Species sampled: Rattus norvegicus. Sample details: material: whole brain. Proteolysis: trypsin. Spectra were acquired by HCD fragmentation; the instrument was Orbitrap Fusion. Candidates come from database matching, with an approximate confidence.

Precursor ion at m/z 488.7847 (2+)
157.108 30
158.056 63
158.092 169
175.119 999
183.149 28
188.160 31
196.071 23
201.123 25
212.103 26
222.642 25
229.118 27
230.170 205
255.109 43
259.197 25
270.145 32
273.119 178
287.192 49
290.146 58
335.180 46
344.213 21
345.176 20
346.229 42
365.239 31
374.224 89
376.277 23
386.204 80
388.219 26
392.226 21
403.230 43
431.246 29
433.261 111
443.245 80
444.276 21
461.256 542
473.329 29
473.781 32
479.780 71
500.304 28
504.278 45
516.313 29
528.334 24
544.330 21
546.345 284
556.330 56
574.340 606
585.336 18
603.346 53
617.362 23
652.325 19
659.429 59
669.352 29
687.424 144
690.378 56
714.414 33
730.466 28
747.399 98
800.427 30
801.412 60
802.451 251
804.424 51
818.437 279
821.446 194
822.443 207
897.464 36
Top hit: [TMT6plex]-GSSILDR
Assignment confidence: tentative, 60%
Other possibilities: [TMT6plex]-GSSLLDR [tentative, 40%]
Fragment assignments, assuming the first:
y1	175.12
y2	290.15
y3	403.23
y4	516.31
y5	603.35
y6	690.38
b1	287.19
b2	374.22
b3	461.26
b4	574.34
b5	687.42
b6	802.45
y1-H2O	157.11
y1-NH3	158.09
y2-NH3	273.12
y3-NH3	386.20
y5-H2O	585.34
b3-H2O	443.25
b4-H2O	556.33
a1	259.20
a2	346.23
a3	433.26
a4	546.35
a5	659.43
precursor-H2O²⁺	479.78
internal-SI	201.12
internal-LD	229.12
tag ion	230.17